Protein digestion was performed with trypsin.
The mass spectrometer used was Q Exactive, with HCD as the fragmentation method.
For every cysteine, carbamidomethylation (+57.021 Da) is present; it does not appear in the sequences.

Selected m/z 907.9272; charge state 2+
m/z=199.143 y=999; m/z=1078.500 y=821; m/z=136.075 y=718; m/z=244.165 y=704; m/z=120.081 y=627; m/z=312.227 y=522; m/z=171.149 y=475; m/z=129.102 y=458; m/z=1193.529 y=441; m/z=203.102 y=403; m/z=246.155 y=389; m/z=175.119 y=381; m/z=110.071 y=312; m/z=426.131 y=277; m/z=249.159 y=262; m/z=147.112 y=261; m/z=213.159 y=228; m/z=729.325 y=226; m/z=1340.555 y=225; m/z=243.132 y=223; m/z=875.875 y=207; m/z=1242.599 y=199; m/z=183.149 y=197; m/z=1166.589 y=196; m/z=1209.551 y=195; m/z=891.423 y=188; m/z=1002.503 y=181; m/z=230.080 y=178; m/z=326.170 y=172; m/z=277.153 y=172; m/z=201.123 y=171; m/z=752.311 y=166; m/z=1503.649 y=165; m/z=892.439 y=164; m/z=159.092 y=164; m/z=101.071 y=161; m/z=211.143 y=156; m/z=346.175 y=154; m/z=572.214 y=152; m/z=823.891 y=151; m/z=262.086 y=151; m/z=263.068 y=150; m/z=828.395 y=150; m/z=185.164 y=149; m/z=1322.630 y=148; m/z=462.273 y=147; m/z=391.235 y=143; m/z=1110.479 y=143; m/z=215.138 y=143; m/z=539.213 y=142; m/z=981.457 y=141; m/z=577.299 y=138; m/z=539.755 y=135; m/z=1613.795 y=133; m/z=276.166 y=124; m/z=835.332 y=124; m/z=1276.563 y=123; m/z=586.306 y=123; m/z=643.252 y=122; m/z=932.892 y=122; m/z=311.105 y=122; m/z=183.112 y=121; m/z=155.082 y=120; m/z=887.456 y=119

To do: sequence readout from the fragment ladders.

Taking the precursor at m/z 907.9272 with its charge of 2+, we get a neutral mass of 1813.840 Da.

y ions, from the C-terminus, starting at water plus a proton (19.018):
y1 147.112: +128.094 = K
y2 244.165: +97.053 = P
y3 391.235: +147.070 = F
y4 462.273: +71.038 = A
y5 577.299: +115.026 = D
y 981.457: +404.158 = a gap, not read here
y 1078.500: +97.043 = P
y 1193.529: +115.029 = D
y 1340.555: +147.026 = M(+15.99)
Remaining mass between the last y ion and MH+: 474.29 = a gap, not read here

b ladder, read from the N-terminal end, beginning with a proton (1.007):
b2 199.143: +198.136 = maybe V + V
b3 312.227: +113.084 = L/I

Across the two ladders, b 312.227 to the complement of y 1340.555: 163.07 = Y

Partial sequence: [gap 198.136]LYM[Oxidation]DP[gap 404.158]DAFPK. L = Leu or Ile.

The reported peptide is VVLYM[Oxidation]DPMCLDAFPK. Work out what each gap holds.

VV accounts for the 198.136 gap (calc. 198.137).
MC[Carbamidomethyl]L accounts for the 404.158 gap (calc. 404.155).
Its calculated mass is 1813.845 Da, and the precursor gives 1813.840.

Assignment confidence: secure, 99%
Ion assignments: 120.081 (imm. F); 129.102 (y1-H2O+); 136.075 (imm. Y); 147.112 (y1+); 171.149 (a2+); 185.164 (int VL-CO); 199.143 (b2+); 213.159 (int VL); 244.165 (y2+); 249.159 (int LY-CO); 263.068 (int M[Oxidation]D); 277.153 (int LY); 311.105 (int YM[Oxidation]); 312.227 (b3+); 391.235 (y3+); 426.131 (int YM[Oxidation]D); 462.273 (y4+); 539.213 (int LYM[Oxidation]D); 539.755 (y9++); 577.299 (y5+); 752.311 (y12++); 981.457 (y8+); 1078.500 (y9+); 1193.529 (y10+); 1276.563 (y11-CH4SO+); 1340.555 (y11+); 1503.649 (y12+)